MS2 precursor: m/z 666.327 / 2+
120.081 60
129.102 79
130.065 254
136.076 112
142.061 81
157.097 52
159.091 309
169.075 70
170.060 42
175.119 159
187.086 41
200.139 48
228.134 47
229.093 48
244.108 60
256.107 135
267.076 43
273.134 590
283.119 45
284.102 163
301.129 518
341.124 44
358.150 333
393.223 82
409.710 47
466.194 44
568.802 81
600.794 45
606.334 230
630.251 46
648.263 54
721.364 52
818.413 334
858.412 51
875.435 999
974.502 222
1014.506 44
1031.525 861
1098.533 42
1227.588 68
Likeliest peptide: NWGVGPDNVFAR [confident, 99%]
Modified residues: none | Theoretical neutral mass: 1330.6418 Da | Matched intensity: 81% | Cleavages seen: 8 of 11 | From protein: ABC transporter domain-containing protein (AXG93_473s1180, A0A176W2H0) | Position in protein: 39-50 | Neutral mass: 1330.639 Da
What each peak is:
m/z 120.081: Imm-F
m/z 129.102: int GV-CO
m/z 157.097: int GV
m/z 159.091: Imm-W
m/z 175.119: y1
m/z 244.108: int WG
m/z 273.134: a2
m/z 283.119: b2-H2O
m/z 284.102: b2-NH3
m/z 301.129: b2
m/z 341.124: b3-NH3
m/z 358.150: b3
m/z 393.223: y3
m/z 409.710: y7(2+)
m/z 600.794: y11-NH3(2+)
m/z 606.334: y5
m/z 721.364: y6
m/z 818.413: y7
m/z 858.412: y8-NH3
m/z 875.435: y8
m/z 974.502: y9
m/z 1014.506: y10-NH3
m/z 1031.525: y10

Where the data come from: This sample is of Marchantia polymorpha origin. Digestion protease: trypsin. Instrument: Orbitrap Exploris 480 (fragmentation by HCD).